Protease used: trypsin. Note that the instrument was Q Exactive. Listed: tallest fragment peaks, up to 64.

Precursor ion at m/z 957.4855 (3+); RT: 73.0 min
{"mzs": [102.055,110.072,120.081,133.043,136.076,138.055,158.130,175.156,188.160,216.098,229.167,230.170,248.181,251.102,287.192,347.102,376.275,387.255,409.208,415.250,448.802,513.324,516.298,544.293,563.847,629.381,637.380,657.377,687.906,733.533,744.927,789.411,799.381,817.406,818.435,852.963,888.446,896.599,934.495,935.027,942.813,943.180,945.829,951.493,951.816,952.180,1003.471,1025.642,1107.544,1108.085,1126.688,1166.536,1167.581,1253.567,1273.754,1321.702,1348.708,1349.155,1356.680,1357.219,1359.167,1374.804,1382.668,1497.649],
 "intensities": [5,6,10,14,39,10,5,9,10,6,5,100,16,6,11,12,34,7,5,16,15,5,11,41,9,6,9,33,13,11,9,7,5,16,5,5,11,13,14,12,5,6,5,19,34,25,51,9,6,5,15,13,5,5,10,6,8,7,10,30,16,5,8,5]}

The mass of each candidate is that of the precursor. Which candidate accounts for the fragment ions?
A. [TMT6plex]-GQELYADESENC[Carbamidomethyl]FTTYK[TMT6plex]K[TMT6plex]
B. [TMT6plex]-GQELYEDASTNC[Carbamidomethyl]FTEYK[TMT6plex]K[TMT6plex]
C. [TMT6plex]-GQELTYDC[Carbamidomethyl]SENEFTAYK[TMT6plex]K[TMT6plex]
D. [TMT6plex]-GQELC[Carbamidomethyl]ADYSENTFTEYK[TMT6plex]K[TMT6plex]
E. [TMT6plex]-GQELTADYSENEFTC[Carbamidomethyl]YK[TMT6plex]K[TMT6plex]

(D)
Matching the b and y ions to the spectrum gives 9 for A, 15 for B, 9 for C, 25 for D and 9 for E.

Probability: 0.99
What each peak is: 102.06 -> imm. E; 120.08 -> imm. F; 133.04 -> imm. C(cam); 136.08 -> imm. Y; 216.10 -> int(NT); 230.17 -> whole tag; 251.10 -> int(YS); 287.19 -> b1; 347.10 -> int(C[Carbamidomethyl]AD); 376.28 -> y1; 387.26 -> a2; 415.25 -> b2; 448.80 -> y3++; 513.32 -> y4++; 516.30 -> a3; 544.29 -> b3; 563.85 -> y5++; 629.38 -> a4; 637.38 -> y6++; 657.38 -> b4; 687.91 -> y7++; 733.53 -> y2; 744.93 -> y8++; 789.41 -> a5; 817.41 -> b5; 852.96 -> y10++; 888.45 -> b6; 896.60 -> y3; 934.50 -> y11++; 951.82 -> prec-NH3+++; 1003.47 -> b7; 1025.64 -> y4; 1107.54 -> y14++; 1126.69 -> y5; 1166.54 -> b8; 1253.57 -> b9; 1273.75 -> y6; 1374.80 -> y7